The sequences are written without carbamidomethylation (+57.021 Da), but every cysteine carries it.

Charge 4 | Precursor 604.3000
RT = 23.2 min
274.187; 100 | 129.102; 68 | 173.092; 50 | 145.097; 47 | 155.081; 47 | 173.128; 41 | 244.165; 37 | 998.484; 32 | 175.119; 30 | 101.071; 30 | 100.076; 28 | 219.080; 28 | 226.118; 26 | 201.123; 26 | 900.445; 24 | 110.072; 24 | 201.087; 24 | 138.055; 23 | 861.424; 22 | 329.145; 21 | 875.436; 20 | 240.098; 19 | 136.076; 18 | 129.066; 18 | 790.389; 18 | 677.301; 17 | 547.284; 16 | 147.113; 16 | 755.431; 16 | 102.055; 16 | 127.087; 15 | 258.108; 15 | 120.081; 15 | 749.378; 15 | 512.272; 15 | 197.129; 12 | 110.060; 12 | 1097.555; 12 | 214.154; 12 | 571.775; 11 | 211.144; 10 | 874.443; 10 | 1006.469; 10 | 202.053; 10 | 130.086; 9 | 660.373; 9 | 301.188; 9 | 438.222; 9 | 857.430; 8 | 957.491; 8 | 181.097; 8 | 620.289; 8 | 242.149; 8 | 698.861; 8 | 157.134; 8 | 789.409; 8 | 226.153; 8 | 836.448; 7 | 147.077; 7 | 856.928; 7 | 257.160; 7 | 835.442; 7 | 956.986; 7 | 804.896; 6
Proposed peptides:
- ATAEQ(+0.98)ISSQTGNKVHAIQCDVR, likely
- ATAEQISSQTGNKVHAIQCDVR via the M+1 peak, long shot
The 1 Da shift has two readings: isotope or deamidation.
Measured neutral mass: 2413.171 Da
Fragment assignments for the first candidate:
ion	m/z
y1	175.119
y2	274.187
y5	677.301
y6	790.389
y7	861.424
y8	998.484
y9	1097.555
y12^2+	698.861
y13^2+	749.378
y15^2+	856.928
y16^2+	900.445
y17^2+	956.986
b2	173.092
y2-17	257.160
y14-17^2+	804.896
b2-18	155.081
b3-18	226.118
a2	145.097
internal IS-28	173.128
internal AE	201.087
internal IS	201.123
internal IQ-28	214.154
internal IQ	242.149
imm. Q	101.071
imm. E	102.055
imm. H	110.072
y15^2+ isotope	857.430
y17^2+ isotope	957.491

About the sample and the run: Sample origin: Homo sapiens. Experimental condition: material: breast tumor biopsy tissue; clinical group: breast adenocarcinoma. Proteins were digested with trypsin. MS2 fragmentation method: HCD.